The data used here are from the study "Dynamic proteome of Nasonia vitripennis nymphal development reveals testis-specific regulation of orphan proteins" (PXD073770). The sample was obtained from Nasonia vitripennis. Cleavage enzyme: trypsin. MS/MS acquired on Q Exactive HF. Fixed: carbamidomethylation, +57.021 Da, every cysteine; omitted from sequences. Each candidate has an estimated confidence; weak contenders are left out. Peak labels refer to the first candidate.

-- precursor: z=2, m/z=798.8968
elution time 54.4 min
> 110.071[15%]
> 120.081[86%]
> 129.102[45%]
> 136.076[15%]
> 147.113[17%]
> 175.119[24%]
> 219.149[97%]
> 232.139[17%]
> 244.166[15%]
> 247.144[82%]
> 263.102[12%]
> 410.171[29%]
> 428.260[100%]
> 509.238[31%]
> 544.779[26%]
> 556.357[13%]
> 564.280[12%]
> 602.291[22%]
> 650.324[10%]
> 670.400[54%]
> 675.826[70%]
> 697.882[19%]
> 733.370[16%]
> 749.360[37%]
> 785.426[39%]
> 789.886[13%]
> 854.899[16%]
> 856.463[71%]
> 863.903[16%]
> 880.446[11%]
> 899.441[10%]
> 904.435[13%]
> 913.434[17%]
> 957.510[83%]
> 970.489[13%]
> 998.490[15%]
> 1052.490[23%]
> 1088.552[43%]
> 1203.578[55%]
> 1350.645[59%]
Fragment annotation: y1 +R (175.119), y2 +G (232.139), y4 +PV (428.260), y5 +K (556.357), y6 +N (670.400), y7 +D (785.426), y8 +A (856.463), y9 +T (957.510), y10 +M (1088.552), y10²⁺ (544.779), y11 +D (1203.578), y11²⁺ (602.291), y12 +F (1350.645), y12²⁺ (675.826), y13²⁺ +F (749.360), b2 +VF (247.144), b4 +FD (509.238), a2 (219.149), precursor-H2O²⁺ (789.886), FD internal (263.102), FFD internal (410.171), imm(F) (120.081)
Hits:
* VFFDMTADNKPVGR [firm]
PTMs: none
Backbone bonds with an ion: 12 of 13
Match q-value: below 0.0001
Protein match: Peptidyl-prolyl cis-trans isomerase (100121594, A0A7M7G6B9)
Protein's organism: Nasonia vitripennis
Precursor neutral mass: 1595.779 Da